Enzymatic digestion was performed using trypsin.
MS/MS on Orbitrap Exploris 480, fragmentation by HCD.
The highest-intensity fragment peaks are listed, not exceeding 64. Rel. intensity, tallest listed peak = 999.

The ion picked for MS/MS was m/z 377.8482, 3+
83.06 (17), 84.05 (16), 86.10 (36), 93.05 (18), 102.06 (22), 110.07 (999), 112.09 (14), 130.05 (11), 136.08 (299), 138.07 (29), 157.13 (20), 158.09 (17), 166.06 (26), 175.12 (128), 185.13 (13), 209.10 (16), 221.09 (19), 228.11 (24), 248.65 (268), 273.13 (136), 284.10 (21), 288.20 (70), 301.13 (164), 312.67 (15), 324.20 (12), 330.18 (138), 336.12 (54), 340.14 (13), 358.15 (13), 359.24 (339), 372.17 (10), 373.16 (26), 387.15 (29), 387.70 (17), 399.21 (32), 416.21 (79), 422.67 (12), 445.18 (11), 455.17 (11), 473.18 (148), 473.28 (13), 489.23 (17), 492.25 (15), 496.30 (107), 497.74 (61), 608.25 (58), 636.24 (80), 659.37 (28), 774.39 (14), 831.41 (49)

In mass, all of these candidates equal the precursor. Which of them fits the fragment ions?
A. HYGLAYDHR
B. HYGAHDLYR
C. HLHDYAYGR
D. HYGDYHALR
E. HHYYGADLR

D

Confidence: 99%
Assigned peaks: 110.07 Imm-H, 359.24 y3, 136.08 Imm-Y, 248.65 y4^2, 301.13 b2, 473.18 b4, 330.18 y5^2, 273.13 a2, 175.12 y1, 496.30 y4, 636.24 b5, 416.21 y7^2, 288.20 y2, 497.74 y8^2, 608.25 a5, 336.12 internal-YGD, 831.41 y7, 86.10 Imm-L/I, 387.15 b6^2, 659.37 y5, 157.13 internal-AL-CO, 221.09 internal-YG, 387.70 y6^2, 158.09 y1-NH3, 489.23 y8-NH3^2, 209.10 internal-HA, 112.09 Imm-R-NH3, 774.39 y6, 185.13 internal-AL, 358.15 b3, 340.14 b3-H2O, 422.67 b7^2, 455.17 b4-H2O, 445.18 a4, 372.17 prec-NH3^3